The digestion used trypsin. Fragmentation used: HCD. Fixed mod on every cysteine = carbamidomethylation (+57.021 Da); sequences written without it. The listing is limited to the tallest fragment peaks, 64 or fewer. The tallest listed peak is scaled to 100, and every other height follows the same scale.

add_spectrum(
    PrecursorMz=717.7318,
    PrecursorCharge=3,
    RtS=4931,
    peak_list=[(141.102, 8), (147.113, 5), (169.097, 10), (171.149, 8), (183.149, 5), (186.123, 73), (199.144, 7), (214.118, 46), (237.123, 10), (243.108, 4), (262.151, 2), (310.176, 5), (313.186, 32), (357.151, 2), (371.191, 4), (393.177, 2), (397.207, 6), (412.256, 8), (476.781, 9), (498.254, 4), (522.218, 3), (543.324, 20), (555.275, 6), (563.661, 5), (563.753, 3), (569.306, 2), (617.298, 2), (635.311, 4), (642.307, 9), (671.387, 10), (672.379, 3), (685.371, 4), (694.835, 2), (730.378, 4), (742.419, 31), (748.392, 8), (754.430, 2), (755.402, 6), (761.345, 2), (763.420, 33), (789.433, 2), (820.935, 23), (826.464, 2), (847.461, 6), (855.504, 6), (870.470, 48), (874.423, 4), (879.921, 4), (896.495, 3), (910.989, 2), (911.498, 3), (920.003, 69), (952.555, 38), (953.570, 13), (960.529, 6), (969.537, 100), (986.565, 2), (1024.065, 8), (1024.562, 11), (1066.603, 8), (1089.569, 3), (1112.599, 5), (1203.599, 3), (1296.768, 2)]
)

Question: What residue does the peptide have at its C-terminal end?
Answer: That is lysine (K).

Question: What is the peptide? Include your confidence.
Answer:
- NVVVVDGVRTPFLLSGTSYK [0.99]

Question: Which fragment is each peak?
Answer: y1 (147.113), VV-CO internal (171.149), a2 (186.123), VV internal (199.144), b2 (214.118), y2 (310.176), b3 (313.186), VVDG internal (371.191), y3 (397.207), b4 (412.256), y4 (498.254), y5 (555.275), y6 (642.307), y12++ (685.371), y14++ (763.420), y15++ (820.935), y16++ (870.470), y17-H2O++ (910.989), y17-NH3++ (911.498), y17++ (920.003), y18-H2O++ (960.529), y18++ (969.537), y10 (1112.599)

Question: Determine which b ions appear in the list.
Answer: b2, b3 and b4.

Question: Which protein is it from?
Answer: Trifunctional enzyme subunit beta, mitochondrial (HADHB, P55084), residues 53 to 72.

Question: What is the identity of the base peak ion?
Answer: The peak at m/z 969.537 is the ion y18++, which here means the last 18 residues (VVVDGVRTPFLLSGTSYK), charge 2+.